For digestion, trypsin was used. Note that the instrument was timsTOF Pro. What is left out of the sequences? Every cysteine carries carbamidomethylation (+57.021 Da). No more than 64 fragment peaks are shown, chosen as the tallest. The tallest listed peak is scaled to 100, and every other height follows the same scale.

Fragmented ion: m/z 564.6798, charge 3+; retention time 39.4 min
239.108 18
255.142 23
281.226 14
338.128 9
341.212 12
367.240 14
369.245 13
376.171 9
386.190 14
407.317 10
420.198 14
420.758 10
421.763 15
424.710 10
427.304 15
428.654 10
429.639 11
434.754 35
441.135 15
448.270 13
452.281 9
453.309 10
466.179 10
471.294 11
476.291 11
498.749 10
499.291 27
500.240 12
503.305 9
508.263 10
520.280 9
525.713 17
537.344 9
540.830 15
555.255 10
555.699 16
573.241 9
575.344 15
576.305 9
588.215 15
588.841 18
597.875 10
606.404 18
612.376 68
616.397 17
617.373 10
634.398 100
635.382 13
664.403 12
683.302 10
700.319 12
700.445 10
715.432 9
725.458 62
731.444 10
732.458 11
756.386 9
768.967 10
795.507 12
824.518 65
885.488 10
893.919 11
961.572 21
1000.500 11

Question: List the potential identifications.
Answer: RPLPLGPHVLLQVPR
Assignment confidence: 0.99

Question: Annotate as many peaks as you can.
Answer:
mz,ion
499.291,y4
612.376,y5
725.458,y6
824.518,y7
961.572,y8
367.240,b3
634.398,b6
731.444,b7
434.754,b8++
540.830,b10++
255.142,y2-NH3
617.373,b6-NH3
606.404,a6
341.212,int(LQV)
575.344,int(PLPLGP)

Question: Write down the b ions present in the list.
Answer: b3, b6, b7, b8 and b10.